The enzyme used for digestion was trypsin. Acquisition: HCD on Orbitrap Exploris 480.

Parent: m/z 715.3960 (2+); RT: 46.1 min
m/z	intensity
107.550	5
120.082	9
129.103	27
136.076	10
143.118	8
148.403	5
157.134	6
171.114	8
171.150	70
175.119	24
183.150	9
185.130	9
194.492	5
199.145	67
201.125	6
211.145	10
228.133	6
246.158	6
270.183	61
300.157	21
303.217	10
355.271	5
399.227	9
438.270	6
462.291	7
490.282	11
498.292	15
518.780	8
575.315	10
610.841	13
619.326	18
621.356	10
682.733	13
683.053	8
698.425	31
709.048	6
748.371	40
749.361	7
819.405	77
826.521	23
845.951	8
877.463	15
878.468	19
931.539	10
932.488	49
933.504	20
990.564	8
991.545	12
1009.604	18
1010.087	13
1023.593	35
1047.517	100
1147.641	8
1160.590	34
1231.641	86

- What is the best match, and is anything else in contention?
  VVALDIAEEMLAR
Confidence: very strong, 99%

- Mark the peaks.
  int VA-CO 143.118
int AL-CO 157.134
int VA 171.114
a2 171.150
y1 175.119
int AL 185.130
b2 199.145
y2 246.158
b3 270.183
int ALD 300.157
int VALD 399.227
y4 490.282
b5 498.292
y5 619.326
y6 748.371
y7 819.405
y8 932.488
y9 1047.517
y10 1160.590
y11 1231.641

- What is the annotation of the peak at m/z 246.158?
  The ion observed at m/z 246.158 is y2. It represents the last 2 residues (AR), charge 1+.

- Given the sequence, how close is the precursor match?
  The theoretical m/z is 715.3896, which gives an error of +8.9 ppm.

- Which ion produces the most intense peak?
  What appears at m/z 1047.517 is y9, namely the last 9 residues (DIAEEMLAR), charge 1+.